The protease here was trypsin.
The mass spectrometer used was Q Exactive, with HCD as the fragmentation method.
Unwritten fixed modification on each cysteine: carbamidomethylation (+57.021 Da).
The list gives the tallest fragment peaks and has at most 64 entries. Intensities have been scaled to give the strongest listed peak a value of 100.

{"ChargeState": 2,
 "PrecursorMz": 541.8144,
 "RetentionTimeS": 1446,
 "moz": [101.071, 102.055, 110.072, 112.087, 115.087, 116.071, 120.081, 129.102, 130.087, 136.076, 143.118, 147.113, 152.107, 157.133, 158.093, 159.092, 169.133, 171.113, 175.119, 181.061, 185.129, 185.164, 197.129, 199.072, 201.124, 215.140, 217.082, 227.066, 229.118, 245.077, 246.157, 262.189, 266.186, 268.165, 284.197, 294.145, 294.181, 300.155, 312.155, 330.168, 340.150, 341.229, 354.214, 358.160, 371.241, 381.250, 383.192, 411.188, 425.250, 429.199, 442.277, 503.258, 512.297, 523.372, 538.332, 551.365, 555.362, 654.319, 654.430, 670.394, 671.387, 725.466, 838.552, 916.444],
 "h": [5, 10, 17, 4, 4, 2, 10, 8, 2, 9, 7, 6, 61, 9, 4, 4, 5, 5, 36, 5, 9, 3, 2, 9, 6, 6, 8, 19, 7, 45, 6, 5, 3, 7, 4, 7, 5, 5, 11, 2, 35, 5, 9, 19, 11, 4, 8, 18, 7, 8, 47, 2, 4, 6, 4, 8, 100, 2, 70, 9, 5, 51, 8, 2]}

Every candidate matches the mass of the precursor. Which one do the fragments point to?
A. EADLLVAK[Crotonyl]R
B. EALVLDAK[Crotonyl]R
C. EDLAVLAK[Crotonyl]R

C
Matched b and y ion counts: 5 for A, 4 for B and 10 for C.

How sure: 0.99
Labelled peaks: 102.06 (a1); 112.09 (imm(R-NH3)); 143.12 (int(AV-CO)); 157.13 (int(LA-CO)); 158.09 (y1-NH3); 171.11 (int(AV)); 175.12 (y1); 185.13 (int(LA)); 201.12 (int(DL-CO)); 217.08 (a2); 227.07 (b2-H2O); 229.12 (int(DL)); 245.08 (b2); 268.17 (int(AK[Crotonyl])); 284.20 (int(LAV)); 300.16 (int(DLA)); 330.17 (a3); 340.15 (b3-H2O); 354.21 (y2-NH3); 358.16 (b3); 371.24 (y2); 381.25 (int(LAK[Crotonyl])); 411.19 (b4-H2O); 425.25 (y3-NH3); 429.20 (b4); 442.28 (y3); 538.33 (y4-NH3); 555.36 (y4); 654.43 (y5); 725.47 (y6); 838.55 (y7)